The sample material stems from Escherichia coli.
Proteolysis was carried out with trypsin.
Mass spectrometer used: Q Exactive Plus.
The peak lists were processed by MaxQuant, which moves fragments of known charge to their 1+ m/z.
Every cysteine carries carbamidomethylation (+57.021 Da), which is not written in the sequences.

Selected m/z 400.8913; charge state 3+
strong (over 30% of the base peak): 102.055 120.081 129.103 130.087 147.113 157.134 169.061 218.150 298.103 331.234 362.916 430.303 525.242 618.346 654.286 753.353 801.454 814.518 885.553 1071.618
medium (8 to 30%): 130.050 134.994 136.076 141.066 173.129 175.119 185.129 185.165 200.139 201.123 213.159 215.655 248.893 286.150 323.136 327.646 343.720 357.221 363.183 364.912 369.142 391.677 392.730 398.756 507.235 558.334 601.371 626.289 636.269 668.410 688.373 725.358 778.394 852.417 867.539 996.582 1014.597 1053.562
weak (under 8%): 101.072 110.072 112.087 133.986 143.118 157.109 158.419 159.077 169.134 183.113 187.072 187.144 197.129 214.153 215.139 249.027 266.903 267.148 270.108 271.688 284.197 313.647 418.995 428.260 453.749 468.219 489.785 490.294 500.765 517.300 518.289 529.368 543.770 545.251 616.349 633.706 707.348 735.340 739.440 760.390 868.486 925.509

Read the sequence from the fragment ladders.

For the precursor at m/z 400.8913 in charge state 3+, the neutral mass is 1199.652 Da.

The y series goes from the C-terminus, and its starting value is water plus a proton (19.018):
y1 147.113: +128.095 = K
y2 218.150: +71.037 = A
y3 331.234: +113.084 = L/I
y4 430.303: +99.069 = V
y5 529.368: +99.065 = V
y7 814.518: +285.150 = a gap consistent with E + R, or V + W
y8 885.553: +71.035 = A
y9 1014.597: +129.044 = E
y10 1071.618: +57.021 = G
How far from the last y ion to MH+? 129.04 = E

From these steps alone: EGEA[285.150]VVLAK. Any L could be I.

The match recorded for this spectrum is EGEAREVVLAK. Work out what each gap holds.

285.150 = RE (calculated 285.144)
Its calculated mass is 1199.651 Da, and the precursor gives 1199.652.

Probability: 0.99
Assignments: a(1) (102.055), R-NH3 immonium (112.087), y(1)-H2O (129.103), y(1)-NH3 (130.087), y(1) (147.113), int. LA-CO (157.134), a(2) (159.077), b(2)-H2O (169.061), int. LA (185.129), int. VL-CO (185.165), b(2) (187.072), y(2)-H2O (200.139), y(2)-NH3 (201.123), int. VL (213.159), y(4)++ (215.655), y(2) (218.150), int. VLA (284.197), int. RE (286.150), b(3)-H2O (298.103), b(6)-H2O++ (327.646), y(3) (331.234), b(4)-H2O (369.142), y(7)-H2O++ (398.756), y(4) (430.303), b(5)-H2O (525.242), y(5) (529.368), b(6)-H2O (654.286), b(7)-H2O (753.353), y(7) (814.518), b(8)-H2O (852.417), y(8)-H2O (867.539), y(8) (885.553), y(9)-H2O (996.582), y(9) (1014.597), y(10) (1071.618)